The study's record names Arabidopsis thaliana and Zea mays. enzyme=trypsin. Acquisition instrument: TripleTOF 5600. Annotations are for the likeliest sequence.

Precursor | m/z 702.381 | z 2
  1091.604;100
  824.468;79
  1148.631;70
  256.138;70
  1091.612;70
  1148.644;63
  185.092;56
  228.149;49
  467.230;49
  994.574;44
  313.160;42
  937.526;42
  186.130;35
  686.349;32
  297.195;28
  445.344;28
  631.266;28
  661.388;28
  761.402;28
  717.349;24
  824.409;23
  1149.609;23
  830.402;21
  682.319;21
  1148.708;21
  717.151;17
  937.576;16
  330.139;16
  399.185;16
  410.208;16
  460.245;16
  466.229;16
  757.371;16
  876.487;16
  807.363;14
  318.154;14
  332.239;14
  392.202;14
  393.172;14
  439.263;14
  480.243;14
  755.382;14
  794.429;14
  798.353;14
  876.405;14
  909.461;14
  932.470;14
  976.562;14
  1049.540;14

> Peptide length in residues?
14 residues long.

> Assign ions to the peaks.
185.092: b(2), 186.130: internal-GK, 256.138: b(3), 313.160: b(4), 332.239: y(3), 392.202: b(5)-H2O, 410.208: b(5), 467.230: b(6), 661.388: y(6), 824.468: y(7), 830.402: b(9), 937.526: y(8), 976.562: y(9)-H2O, 994.574: y(9), 1091.612: y(10), 1148.631: y(11)

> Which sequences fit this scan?
(ac)-AAAGPGLYSEIGKK
Certainty: 99%
Competing matches: none

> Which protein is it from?
Mitochondrial outer membrane protein porin 2 (VDAC2_0, A0A3L6EA00, Zea mays), residues 2 to 15 (other genes whose proteins hold it: 2).

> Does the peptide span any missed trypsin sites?
1, after K13.

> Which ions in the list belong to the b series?
b2, b3, b4, b5, b6 and b9.

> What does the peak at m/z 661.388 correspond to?
For m/z 661.388, the assignment is y(6): the last 6 residues (SEIGKK), charge 1+.